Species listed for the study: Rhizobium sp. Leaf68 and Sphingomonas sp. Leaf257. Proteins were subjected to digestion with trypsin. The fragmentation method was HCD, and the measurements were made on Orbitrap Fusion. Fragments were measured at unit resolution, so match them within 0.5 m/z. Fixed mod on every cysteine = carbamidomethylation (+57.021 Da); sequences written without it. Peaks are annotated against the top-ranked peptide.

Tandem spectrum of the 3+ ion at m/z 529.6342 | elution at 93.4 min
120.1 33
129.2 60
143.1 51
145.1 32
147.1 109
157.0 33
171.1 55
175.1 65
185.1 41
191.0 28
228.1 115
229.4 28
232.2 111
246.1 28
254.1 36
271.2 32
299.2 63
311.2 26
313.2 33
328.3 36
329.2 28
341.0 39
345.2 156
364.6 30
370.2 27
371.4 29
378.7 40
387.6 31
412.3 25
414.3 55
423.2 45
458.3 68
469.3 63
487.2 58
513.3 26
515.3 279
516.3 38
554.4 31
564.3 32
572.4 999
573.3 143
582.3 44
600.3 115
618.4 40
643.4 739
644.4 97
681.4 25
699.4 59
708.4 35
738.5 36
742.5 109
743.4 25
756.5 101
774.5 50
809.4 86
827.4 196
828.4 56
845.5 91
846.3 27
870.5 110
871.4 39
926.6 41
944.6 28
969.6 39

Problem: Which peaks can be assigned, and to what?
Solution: 572.4 is y6+, 643.4 is y7+, 515.3 is y5+, 827.4 is b10-H2O+, 345.2 is y3+, 573.3 is y6+ iso1, 228.1 is b3-H2O+, 600.3 is b7-H2O+, 232.2 is y2+, 870.5 is y10+, 742.5 is y8+, 756.5 is b9-H2O+, 644.4 is y7+ iso1, 845.5 is b10+, 458.3 is y4+, 175.1 is y1+, 699.4 is b8-H2O+, 487.2 is b6-H2O+, 828.4 is b10-H2O+ iso1, 774.5 is b9+, 423.2 is b10++, 618.4 is b7+, 871.4 is y10+ iso1, 969.6 is y11+, 516.3 is y5+ iso1, 145.1 is b2+, 554.4 is y6-H2O+, 246.1 is b3+, 944.6 is b11+, 846.3 is b10+ iso1, 743.4 is y8+ iso1

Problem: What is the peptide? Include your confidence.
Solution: SGTTGTIVGAVAGGLLGR 0.99

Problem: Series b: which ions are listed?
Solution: b2, b3, b7, b9, b10 and b11.

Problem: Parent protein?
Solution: 17 kDa surface antigen (HKX05_12565, A0A147J325, Sphingomonas sanguinis), residues 59 to 76; the same sequence is also encoded elsewhere (other genes: 2).

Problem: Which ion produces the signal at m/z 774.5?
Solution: m/z 774.5 = b9+; the first 9 residues (SGTTGTIVG), charge 1+.

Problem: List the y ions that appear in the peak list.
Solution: y1, y2, y3, y4, y5, y6, y7, y8, y10 and y11.